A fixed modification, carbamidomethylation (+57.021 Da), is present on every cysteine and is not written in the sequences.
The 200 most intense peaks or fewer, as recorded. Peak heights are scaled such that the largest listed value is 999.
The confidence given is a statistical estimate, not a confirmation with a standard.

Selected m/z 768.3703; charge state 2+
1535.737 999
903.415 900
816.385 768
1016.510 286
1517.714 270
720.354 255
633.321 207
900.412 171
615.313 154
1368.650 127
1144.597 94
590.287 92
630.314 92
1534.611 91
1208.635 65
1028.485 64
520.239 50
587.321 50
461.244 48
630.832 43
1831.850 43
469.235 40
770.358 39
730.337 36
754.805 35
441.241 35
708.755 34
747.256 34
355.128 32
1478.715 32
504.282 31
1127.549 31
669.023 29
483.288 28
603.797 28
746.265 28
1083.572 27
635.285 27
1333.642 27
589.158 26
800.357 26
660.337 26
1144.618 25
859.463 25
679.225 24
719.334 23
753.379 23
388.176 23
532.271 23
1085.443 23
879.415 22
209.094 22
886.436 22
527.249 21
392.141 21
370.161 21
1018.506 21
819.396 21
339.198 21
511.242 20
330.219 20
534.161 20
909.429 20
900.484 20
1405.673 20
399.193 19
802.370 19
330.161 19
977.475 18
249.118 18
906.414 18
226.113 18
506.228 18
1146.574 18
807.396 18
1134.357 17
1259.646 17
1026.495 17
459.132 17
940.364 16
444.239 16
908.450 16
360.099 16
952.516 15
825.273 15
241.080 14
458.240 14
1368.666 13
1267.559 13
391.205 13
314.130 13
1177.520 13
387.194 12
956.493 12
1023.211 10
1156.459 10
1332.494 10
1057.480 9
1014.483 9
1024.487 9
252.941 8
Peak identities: 461.24 (y4), 590.29 (y5 +E), 719.33 (y6 +E), 816.39 (y7 +P), 903.42 (y8 +S), 1016.51 (y9 +L), 1144.60 (y10 +K), 630.31 (y11++ +D), 392.14 (b3 +EFD), 520.24 (b4 +K), 633.32 (b5 +L), 720.35 (b6 +S), 1127.55 (y10-NH3), 615.31 (b5-H2O), 1057.48 (b9-H2O), 249.12 (a2), 1535.74 (precursor), 504.28 (internal FDKL)
Peptide call: EFDKLSPEESQAR
Confidence: firm
Elemental formula: C65H102N18O25 | Calculated monoisotopic mass: 1534.7264 Da | Precursor error: -0.2 ppm | Explained intensity: 62% | Protein: Reticulocalbin-3 (Rcn3, Q8BH97) | Organism: Mus musculus | Precursor neutral mass: 1534.726 Da | Residues whose order the peaks leave open: E1-F2, S10-R13

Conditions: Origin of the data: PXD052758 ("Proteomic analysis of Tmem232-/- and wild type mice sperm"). Organism(s): Mus musculus. The sample: material: sperm from caudal epididymis; time: 8 weeks old; multiplexed genotypes: Tmem232 knockout and wild type. Enzyme used for proteolysis: trypsin. Note that the instrument was timsTOF Pro. Multiply charged fragments may be listed at their singly charged m/z, since the data were charge-deconvoluted.